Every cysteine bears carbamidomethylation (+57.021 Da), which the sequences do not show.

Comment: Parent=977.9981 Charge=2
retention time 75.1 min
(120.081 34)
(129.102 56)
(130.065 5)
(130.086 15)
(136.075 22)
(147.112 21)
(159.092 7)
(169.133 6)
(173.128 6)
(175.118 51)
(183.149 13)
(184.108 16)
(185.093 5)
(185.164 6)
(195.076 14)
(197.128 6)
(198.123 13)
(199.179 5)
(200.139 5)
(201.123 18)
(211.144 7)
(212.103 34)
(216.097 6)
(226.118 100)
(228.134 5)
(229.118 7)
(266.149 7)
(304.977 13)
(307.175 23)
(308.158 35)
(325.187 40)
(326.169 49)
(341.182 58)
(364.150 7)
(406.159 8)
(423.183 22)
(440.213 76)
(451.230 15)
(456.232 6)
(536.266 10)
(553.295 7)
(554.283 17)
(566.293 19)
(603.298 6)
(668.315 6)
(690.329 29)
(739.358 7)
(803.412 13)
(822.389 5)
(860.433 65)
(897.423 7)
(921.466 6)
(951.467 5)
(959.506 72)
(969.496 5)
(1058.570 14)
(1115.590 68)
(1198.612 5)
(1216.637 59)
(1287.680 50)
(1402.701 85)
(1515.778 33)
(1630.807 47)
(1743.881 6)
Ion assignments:
- 120.081: immonium F
- 173.128: int. LS-CO
- 175.118: y1
- 183.149: int. PL-CO
- 184.108: a2
- 195.076: b2-NH3
- 201.123: int. LS
- 211.144: int. PL
- 212.103: b2
- 229.118: int. LD
- 307.175: b3-H2O
- 308.158: b3-NH3
- 325.187: b3
- 326.169: int. PLD
- 423.183: b4-NH3
- 440.213: b4
- 456.232: y4
- 536.266: b5-NH3
- 553.295: b5
- 554.283: int. PLDID
- 603.298: y5
- 668.315: b6
- 690.329: y6
- 739.358: b7
- 803.412: y7
- 822.389: b8-H2O
- 860.433: y8
- 897.423: b9
- 959.506: y9
- 969.496: precursor-NH3(2+)
- 1058.570: y10
- 1115.590: y11
- 1216.637: y12
- 1287.680: y13
- 1402.701: y14
- 1515.778: y15
- 1630.807: y16
- 1743.881: y17
Candidate sequences:
#1 NPLDIDATGVVGLSFSGHR, probability 99%
Elemental formula: C85H135N25O28; Explained intensity: 71%; Backbone bonds with an ion: 15 of 18; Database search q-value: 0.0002; Source protein: F-box only protein 22 (Fbxo22, Q78JE5); Protein positions: 265-283; Species: Mus musculus

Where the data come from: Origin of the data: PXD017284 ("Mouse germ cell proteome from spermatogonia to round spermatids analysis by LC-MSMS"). Organism(s): Mus musculus. Experimental condition: material: male germ cells; fraction: fraction 4. Digested with trypsin. Setup: Q Exactive HF, HCD.